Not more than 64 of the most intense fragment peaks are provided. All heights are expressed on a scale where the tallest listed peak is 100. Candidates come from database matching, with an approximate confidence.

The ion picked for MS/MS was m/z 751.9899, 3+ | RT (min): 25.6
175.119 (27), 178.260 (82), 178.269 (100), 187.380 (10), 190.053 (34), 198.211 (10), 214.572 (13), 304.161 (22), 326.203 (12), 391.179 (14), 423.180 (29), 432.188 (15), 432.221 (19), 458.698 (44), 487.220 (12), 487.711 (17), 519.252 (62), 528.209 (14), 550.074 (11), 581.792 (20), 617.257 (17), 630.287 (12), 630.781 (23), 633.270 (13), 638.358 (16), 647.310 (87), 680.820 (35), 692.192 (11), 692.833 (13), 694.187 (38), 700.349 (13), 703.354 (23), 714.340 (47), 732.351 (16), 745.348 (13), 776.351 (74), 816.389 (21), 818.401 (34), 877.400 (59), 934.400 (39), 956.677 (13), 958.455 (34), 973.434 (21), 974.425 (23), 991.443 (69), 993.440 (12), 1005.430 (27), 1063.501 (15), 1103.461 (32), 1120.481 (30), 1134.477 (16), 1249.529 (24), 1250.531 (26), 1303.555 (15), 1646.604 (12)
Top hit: [Acetyl]-M[Oxidation]KPAM[Oxidation]ETAAEENTEQSQER (confidence 0.99)
Formula: C88H144N26O39S2
Theoretical neutral mass: 2252.9525 Da
Error: -2.1 ppm
Backbone bonds with an ion: 14 of 18
Source protein: Glycoprotein M6B (GPM6B, A0A2I3LRP5)
Location: 1-19
Residues the ladder does not order: K2-M5, E6-T7
Fragment annotation:
- y1, 175.119
- y2, 304.161
- y3, 432.221
- y4, 519.252
- y5, 647.310
- y6, 776.351
- y7, 877.400
- y8, 991.443
- y9, 1120.481
- y10, 1249.529
- b1, 190.053
- b5, 633.270
- b7^2, 432.188
- b8, 934.400
- b9, 1005.430
- b10, 1134.477
- y5-NH3, 630.287
- y8-H2O, 973.434
- y8-NH3, 974.425
- y8-H2O^2, 487.220
- y8-NH3^2, 487.711
- y9-NH3, 1103.461
- b7-H2O^2, 423.180
- b8-H2O^2, 458.698
- PAM[Oxidation]ETA internal, 617.257
- y10 13C, 1250.531

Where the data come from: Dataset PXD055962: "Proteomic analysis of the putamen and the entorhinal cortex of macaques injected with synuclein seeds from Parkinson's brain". Conditions of this sample: organism: Papio (baboon). Digestion was done with trypsin. Spectra were recorded on Orbitrap Fusion Lumos using HCD fragmentation.